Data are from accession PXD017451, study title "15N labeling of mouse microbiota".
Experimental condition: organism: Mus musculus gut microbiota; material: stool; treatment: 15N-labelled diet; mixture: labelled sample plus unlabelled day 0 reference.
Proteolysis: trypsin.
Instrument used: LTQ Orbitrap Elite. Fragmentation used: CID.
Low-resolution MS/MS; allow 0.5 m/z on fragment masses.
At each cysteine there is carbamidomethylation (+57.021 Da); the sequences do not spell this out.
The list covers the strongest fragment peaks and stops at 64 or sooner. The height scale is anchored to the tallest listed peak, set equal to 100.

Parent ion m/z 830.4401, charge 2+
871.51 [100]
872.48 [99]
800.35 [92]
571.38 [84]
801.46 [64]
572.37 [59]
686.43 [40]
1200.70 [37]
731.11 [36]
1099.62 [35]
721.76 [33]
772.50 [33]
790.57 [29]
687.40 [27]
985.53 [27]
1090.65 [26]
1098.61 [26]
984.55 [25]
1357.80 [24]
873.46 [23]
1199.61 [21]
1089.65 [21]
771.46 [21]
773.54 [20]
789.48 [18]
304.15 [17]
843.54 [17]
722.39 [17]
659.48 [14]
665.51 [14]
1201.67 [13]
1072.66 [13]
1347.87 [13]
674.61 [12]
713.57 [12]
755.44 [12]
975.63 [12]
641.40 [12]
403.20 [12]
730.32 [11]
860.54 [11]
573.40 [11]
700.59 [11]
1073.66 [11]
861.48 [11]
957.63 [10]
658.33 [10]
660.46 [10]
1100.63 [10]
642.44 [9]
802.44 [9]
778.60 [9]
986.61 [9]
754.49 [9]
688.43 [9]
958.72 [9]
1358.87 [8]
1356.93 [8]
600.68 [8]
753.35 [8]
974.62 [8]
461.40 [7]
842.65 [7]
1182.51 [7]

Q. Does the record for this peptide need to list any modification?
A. No reportable modification.

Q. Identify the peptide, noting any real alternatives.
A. TVLFTNLANDPAVER 99%

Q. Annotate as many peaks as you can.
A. 304.15 y2, 403.20 y3, 461.40 b4, 571.38 y5, 658.33 b6-18, 659.48 b6-17, 686.43 y6, 771.46 b7-18, 772.50 b7-17, 773.54 b7-17+i, 789.48 b7, 800.35 y7, 842.65 b8-18, 843.54 b8-17, 860.54 b8, 871.51 y8, 957.63 b9-17, 974.62 b9, 984.55 y9, 1072.66 b10-17, 1073.66 b10-17+i, 1089.65 b10, 1098.61 y10, 1182.51 y11-17, 1199.61 y11

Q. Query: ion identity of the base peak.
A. What appears at m/z 871.51 is y8, namely the last 8 residues (ANDPAVER), charge 1+.